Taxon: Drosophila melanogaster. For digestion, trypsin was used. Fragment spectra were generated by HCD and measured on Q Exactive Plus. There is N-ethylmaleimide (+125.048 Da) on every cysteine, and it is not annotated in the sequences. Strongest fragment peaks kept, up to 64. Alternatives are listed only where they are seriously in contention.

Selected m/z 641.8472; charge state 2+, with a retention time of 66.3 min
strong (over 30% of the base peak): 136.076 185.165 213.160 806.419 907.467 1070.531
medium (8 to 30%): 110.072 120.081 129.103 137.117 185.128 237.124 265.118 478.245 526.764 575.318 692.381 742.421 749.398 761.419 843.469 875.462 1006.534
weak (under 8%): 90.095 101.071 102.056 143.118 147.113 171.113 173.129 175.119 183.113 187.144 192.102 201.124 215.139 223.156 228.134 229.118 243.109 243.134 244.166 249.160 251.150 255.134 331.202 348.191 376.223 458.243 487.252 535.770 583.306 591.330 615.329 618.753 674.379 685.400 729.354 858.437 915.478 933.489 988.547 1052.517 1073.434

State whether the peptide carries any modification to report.
Yes. Modification entry: oxidation on M10.

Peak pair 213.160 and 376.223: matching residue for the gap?
The step is 163.063; tyrosine (Y) has residue mass 163.063 and matches it.

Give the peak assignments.
175.119 (y1+) | 478.245 (y4+) | 591.330 (y5+) | 692.381 (y6+) | 749.398 (y7+) | 806.419 (y8+) | 907.467 (y9+) | 1070.531 (y10+) | 535.770 (y10++) | 213.160 (b2+) | 376.223 (b3+) | 685.400 (y7-CH4SO+) | 742.421 (y8-CH4SO+) | 843.469 (y9-CH4SO+) | 1006.534 (y10-CH4SO+) | 1052.517 (y10-H2O+) | 526.764 (y10-H2O++) | 583.306 (y11-H2O++) | 185.165 (a2+) | 143.118 (internal IG-CO) | 171.113 (internal IG) | 187.144 (internal TI-CO) | 215.139 (internal TI) | 237.124 (internal YT-CO) | 265.118 (internal YT) | 136.076 (Y immonium)

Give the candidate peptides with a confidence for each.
{"VIYTGGTIGM[Oxidation]VR": "almost certain"}

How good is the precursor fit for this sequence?
The calculated m/z comes out at 641.8448, for an error of +3.7 ppm.

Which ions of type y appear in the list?
y1, y4, y5, y6, y7, y8, y9 and y10.

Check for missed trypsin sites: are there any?
Zero missed sites.

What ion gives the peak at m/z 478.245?
The ion observed at m/z 478.245 is y4+. It represents the last 4 residues (GMVR), charge 1+.